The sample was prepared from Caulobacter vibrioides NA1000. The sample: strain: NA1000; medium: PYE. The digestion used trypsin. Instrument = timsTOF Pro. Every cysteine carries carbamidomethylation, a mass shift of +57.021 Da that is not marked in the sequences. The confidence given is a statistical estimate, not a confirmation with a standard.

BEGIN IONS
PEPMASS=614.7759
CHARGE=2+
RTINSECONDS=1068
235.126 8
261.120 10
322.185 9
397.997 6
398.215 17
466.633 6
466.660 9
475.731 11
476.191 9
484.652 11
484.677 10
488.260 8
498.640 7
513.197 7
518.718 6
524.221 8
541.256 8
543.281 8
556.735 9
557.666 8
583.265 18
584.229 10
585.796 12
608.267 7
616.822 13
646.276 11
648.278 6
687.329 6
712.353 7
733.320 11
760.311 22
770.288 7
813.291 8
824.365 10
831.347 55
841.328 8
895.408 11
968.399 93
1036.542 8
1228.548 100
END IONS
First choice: FLHADMHSDR
Confidence in the match: 65%
Runners-up: nothing close
Neutral mass: 1227.537 Da
Assigned peaks: y8 = 968.399; y7 = 831.347; y6 = 760.311; b3 = 398.215; y8-NH3++ = 476.191; y9++ = 541.256; b9-H2O++ = 518.718